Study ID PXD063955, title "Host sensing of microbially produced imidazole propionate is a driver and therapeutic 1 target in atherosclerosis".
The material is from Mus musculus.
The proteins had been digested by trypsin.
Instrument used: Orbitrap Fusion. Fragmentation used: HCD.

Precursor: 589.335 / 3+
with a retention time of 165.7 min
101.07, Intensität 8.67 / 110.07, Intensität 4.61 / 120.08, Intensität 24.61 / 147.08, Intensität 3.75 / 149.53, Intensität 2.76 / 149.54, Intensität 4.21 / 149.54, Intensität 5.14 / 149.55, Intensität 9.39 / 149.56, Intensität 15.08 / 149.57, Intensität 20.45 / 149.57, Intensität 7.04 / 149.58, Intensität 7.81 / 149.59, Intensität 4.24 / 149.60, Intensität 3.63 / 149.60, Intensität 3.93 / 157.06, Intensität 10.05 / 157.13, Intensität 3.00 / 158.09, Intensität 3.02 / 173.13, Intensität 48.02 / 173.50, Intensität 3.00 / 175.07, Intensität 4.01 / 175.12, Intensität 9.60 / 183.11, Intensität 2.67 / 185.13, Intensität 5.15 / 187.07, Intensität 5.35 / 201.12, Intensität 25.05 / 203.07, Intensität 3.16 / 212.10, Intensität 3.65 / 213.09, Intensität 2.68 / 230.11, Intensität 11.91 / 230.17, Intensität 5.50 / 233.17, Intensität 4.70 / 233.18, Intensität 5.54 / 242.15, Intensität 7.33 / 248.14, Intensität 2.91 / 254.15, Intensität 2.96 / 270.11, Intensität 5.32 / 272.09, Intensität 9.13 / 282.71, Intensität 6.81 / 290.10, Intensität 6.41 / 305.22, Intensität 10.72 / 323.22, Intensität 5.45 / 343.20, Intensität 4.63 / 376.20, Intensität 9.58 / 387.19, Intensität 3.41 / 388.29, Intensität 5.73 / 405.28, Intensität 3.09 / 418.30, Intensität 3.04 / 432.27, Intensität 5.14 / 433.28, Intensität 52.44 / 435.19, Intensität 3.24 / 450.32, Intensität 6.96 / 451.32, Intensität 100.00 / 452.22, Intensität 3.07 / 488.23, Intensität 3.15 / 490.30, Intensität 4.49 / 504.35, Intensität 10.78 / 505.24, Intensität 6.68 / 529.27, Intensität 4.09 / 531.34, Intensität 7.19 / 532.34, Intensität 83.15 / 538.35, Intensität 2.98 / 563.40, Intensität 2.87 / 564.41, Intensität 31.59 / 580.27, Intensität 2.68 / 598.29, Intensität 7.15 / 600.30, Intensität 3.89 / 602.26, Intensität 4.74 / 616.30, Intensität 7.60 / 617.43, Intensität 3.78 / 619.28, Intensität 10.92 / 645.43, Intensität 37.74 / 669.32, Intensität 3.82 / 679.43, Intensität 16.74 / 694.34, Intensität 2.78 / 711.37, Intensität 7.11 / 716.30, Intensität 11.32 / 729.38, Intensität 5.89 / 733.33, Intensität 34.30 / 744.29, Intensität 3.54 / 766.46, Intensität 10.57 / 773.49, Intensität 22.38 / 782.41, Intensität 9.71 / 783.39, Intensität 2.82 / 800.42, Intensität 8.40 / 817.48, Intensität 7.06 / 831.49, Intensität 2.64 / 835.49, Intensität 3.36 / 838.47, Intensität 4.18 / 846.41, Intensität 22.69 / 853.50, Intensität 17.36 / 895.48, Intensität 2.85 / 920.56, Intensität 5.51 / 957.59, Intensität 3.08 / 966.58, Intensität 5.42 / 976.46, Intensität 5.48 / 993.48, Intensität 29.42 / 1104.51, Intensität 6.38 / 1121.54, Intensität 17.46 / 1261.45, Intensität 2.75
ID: SLGETQLALSSDLK[TMTpro] [0.99]
Formula: C70[13C]7H133N17[15N]2O27 | Share of listed intensity explained: 35% | Bond coverage: 11 of 13 | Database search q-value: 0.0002 | Species: Mus musculus | Observed mass: 1764.983 Da | Order not fixed by the main ion series: S1-L2, G3-E4
Assigned peaks:
451.32: y1
564.41: y2
282.71: y2(2+)
679.43: y3
766.46: y4
853.50: y5
966.58: y6
201.12: b2
387.19: b4
488.23: b5
616.30: b6
729.38: b7
800.42: b8
835.49: y5-H2O
183.11: b2-H2O
598.29: b6-H2O
711.37: b7-H2O
782.41: b8-H2O
783.39: b8-NH3
173.13: a2
272.09: int(SSD-H2O)
290.10: int(SSD)
343.20: int(TQL)
101.07: imm(Q)
305.22: cleaved tag